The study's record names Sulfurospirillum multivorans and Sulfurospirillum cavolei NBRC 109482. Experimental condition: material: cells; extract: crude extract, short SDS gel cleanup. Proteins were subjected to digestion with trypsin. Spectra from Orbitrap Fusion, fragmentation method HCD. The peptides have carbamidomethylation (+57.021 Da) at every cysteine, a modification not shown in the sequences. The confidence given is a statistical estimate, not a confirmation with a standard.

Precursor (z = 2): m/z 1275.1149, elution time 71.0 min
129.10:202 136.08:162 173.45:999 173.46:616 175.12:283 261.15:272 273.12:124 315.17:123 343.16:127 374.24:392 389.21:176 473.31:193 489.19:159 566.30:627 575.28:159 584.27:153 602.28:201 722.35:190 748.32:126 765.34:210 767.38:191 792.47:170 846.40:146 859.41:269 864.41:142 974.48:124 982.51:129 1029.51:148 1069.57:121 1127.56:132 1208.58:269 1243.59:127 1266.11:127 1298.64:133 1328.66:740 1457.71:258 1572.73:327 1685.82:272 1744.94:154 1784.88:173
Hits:
1) DTGNTLYVLDEPTTGLHFADVDR: 99%
Molecular formula: C111H169N29O40 | Monoisotopic mass: 2548.2082 Da | Precursor mass error: +2.8 ppm | Matched intensity: 51% | Measured neutral mass: 2548.215 Da
Ion assignments: y1 +R 175.12; y3 +VD 389.21; y5 +AD 575.28; y6 +F 722.35; y7 +H 859.41; y9 +GL 1029.51; y12 +PTT 1328.66; y13 +E 1457.71; y14 +D 1572.73; y15 +L 1685.82; y16 +V 1784.88; y17^2+ +Y 974.48; b5 489.19; b6 +L 602.28; b7 +Y 765.34; b8 +V 864.41; y2-17 273.12; y22-18^2+ 1208.58; b6-18 584.27; b7-17 748.32; b8-18 846.40; precursor-18^2+ 1266.11; imm. Y 136.08